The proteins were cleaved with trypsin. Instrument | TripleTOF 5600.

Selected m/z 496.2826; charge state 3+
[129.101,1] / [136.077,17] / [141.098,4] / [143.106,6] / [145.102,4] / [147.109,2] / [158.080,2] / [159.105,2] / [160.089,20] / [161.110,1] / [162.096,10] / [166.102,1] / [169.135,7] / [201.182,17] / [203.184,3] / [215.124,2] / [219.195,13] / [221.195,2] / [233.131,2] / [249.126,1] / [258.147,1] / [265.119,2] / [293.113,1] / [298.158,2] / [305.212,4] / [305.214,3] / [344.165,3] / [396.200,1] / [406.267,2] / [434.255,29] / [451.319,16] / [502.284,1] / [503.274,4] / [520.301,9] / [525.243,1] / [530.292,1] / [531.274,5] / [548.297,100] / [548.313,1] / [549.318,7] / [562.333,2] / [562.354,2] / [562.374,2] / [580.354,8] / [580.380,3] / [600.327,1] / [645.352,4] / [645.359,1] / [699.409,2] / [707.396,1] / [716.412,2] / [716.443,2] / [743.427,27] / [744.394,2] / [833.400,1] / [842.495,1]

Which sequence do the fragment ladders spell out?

The precursor at m/z 496.2826, charge 3+, has a neutral mass of 1485.826 Da.

The y ladder begins at 19.018 (water plus a proton) and is read from the C-terminus:
y1 451.319: +432.301 = K(+304.21)
y2 580.354: +129.035 = E
y3 743.427: +163.073 = Y
y4 842.495: +99.068 = V
Spacing between the final y ion and MH+: 644.34 = an unresolved gap

b series read N-terminus first; origin at a proton (1.007):
b1 434.255: +433.248 = E with the terminal +304.21
b2 548.297: +114.042 = N
b3 645.352: +97.055 = P

Spectrum assigned to (itraq8)-ENPVYEK(itraq8) (calc. 1485.829 Da).

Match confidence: 0.99
Fragment matches: 136.077: immonium Y | 265.119: internal YE-CO | 293.113: internal YE | 305.212: tag ion | 406.267: a1+ | 434.255: b1+ | 451.319: y1+ | 520.301: a2+ | 530.292: b2-H2O+ | 531.274: b2-NH3+ | 548.297: b2+ | 562.354: y2-H2O+ | 580.354: y2+ | 645.352: b3+ | 743.427: y3+ | 842.495: y4+